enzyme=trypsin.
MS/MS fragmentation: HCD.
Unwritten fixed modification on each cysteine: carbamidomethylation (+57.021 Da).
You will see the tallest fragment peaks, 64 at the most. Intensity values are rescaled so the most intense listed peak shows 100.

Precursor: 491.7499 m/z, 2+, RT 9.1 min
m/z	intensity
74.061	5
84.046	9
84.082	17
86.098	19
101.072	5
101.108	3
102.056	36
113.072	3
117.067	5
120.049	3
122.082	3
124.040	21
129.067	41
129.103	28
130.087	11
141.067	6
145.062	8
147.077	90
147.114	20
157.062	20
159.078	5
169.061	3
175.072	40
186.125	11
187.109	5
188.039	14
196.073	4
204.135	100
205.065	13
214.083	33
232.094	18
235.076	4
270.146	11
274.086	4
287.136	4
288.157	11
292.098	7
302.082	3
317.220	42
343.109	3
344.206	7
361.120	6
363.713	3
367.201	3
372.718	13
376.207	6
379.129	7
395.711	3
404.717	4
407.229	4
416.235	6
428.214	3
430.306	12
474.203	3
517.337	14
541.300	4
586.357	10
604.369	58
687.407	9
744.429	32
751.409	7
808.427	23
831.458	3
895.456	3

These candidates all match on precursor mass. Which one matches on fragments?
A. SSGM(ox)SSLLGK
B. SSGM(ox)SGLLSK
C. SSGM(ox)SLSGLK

It is A, SSGM(ox)SSLLGK.

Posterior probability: 99%
Ions assigned: 147.114: y1, 204.135: y2, 317.220: y3, 430.306: y4, 517.337: y5, 604.369: y6, 751.409: y7, 376.207: y7²⁺, 808.427: y8, 404.717: y8²⁺, 895.456: y9, 175.072: b2, 232.094: b3, 379.129: b4, 129.103: y1-H2O, 130.087: y1-NH3, 186.125: y2-H2O, 187.109: y2-NH3, 586.357: y6-H2O, 687.407: y7-CH4SO, 344.206: y7-CH4SO²⁺, 367.201: y7-H2O²⁺, 744.429: y8-CH4SO, 372.718: y8-CH4SO²⁺, 395.711: y8-H2O²⁺, 831.458: y9-CH4SO, 157.062: b2-H2O, 214.083: b3-H2O, 361.120: b4-H2O, 147.077: a2, 117.067: int. SG-CO, 145.062: int. SG, 205.065: int. GM(ox), 235.076: int. M(ox)S, 270.146: int. SSL-H2O, 274.086: int. SGM(ox)-H2O, 288.157: int. SSL, 292.098: int. SGM(ox), 84.082: Imm-K-NH3, 86.098: Imm-L/I, 101.108: Imm-K